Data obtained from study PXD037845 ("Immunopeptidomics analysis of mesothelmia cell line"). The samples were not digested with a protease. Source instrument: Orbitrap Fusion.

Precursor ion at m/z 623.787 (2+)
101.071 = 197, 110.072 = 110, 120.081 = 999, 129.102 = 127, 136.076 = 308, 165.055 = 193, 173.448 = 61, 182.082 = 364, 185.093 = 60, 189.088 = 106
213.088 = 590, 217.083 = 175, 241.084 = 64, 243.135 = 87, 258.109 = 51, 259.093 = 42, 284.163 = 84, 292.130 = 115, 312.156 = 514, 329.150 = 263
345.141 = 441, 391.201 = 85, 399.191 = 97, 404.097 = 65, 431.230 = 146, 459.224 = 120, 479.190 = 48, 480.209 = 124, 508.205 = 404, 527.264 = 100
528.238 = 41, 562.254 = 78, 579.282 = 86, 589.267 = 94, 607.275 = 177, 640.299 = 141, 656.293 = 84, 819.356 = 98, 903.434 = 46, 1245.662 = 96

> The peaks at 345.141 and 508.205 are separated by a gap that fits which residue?
That is a gap of 163.064, so it matches tyrosine (Y) (residue mass 163.063).

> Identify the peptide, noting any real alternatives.
SEQYVPDVFY - 99%

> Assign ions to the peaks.
101.071  immonium Q
120.081  immonium F
136.076  immonium Y
182.082  y1+
185.093  int. PD-CO
189.088  a2+
213.088  int. PD
217.083  b2+
258.109  int. EQ
292.130  int. QY
312.156  int. VPD
329.150  y2+
345.141  b3+
391.201  int. QYV
459.224  int. PDVF
480.209  a4+
508.205  b4+
579.282  a5+
589.267  b5-H2O+
607.275  b5+
640.299  y5+
819.356  b7+

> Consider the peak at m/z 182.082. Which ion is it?
The annotation at m/z 182.082 is y1+, which stands for the last residue (Y), charge 1+.